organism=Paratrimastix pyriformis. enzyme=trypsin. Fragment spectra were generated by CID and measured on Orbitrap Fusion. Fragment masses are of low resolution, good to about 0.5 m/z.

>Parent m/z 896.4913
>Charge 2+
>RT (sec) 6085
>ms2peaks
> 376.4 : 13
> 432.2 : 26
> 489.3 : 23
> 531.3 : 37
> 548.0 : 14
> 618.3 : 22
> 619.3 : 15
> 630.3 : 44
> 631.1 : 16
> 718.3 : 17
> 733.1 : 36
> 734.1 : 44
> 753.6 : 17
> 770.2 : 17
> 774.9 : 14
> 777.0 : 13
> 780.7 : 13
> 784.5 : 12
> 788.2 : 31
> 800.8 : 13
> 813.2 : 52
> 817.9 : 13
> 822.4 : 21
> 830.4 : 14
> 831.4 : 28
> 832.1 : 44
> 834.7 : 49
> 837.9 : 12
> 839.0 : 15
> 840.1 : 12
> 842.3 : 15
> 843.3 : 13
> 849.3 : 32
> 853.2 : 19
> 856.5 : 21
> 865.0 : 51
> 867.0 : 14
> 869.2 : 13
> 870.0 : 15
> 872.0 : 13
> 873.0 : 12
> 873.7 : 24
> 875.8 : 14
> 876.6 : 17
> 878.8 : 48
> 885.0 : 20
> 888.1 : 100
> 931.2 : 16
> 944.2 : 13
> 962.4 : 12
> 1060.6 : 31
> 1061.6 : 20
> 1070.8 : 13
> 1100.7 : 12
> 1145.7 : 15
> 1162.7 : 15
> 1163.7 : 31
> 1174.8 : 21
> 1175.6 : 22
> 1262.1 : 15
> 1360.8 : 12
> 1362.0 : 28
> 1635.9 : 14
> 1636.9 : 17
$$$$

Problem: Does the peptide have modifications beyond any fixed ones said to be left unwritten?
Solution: Affirmative: a TMT 6/10/11-plex tag on the N-terminus and a TMT 6/10/11-plex tag on K12.

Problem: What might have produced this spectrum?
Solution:
- (tmt)-SDVVSLNDDELK(tmt) [0.99]

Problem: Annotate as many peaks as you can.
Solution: 432.2 = b2; 489.3 = y2; 531.3 = b3; 618.3 = y3; 630.3 = b4; 631.1 = b4 isotope; 830.4 = b6 or y5-H2O; 831.4 = y5-NH3; 962.4 = y6; 1162.7 = y8; 1360.8 = y10

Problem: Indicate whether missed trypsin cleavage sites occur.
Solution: Missed sites: 0.